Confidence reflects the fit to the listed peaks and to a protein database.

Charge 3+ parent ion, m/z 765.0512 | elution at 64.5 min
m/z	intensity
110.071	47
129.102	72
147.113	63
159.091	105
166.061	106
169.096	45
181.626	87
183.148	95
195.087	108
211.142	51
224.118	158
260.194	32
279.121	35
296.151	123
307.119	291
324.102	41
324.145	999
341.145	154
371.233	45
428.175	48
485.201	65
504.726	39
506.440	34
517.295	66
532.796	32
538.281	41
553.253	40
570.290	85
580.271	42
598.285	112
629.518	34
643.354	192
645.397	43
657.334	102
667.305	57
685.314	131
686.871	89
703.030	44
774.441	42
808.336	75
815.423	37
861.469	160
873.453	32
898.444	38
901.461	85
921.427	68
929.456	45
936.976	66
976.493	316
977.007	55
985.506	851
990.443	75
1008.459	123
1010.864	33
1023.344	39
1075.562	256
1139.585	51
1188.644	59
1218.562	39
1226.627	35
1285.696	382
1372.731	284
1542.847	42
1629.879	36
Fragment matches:
147.11  y1 +K
260.19  y2 +I
517.30  y4 +EQ
645.40  y5 +K
774.44  y6 +E
861.47  y7 +S
976.49  y8 +D
1075.56  y9 +V
538.28  y9^2
1188.64  y10 +I
1285.70  y11 +P
643.35  y11^2
1372.73  y12 +S
686.87  y12^2
1542.85  y14 +GI
1629.88  y15 +S
815.42  y15^2
901.46  y17^2 +GD
936.98  y18^2 +A
985.51  y19^2 +P
703.03  y20^3 +H
324.15  b2 +WH
808.34  b8
921.43  b9 +I
1008.46  b10 +S
504.73  b10^2
553.25  b11^2 +P
129.10  y1-18
371.23  y3-17
977.01  y19-17^2
990.44  b10-18
296.15  a2
169.10  PA internal
183.15  PI-28 internal
211.14  PI internal
341.15  PAGD internal
428.18  PAGDS internal
485.20  PAGDSG internal
110.07  immonium H
159.09  immonium W
Ranked matches:
  WHPAGDSGISPIVDSEKEQIK (high, 99%)
Molecular formula: C101H157N27O34 | Monoisotopic mass: 2292.1386 Da | Mass error: -3.0 ppm | Share of listed intensity explained: 76% | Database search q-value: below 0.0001 | Order not fixed by the main ion series: G5-D6, E18-Q19

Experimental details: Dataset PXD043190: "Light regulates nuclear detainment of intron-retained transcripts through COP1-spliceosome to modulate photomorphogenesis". Source organism: Arabidopsis thaliana. Conditions of this sample: genotype: DCS2 overexpression (YFP tag); treatment: immunoprecipitation bait DCS2 (YFP tag). Proteins were cut into peptides with trypsin. Note that the data were acquired on Orbitrap Fusion with HCD fragmentation.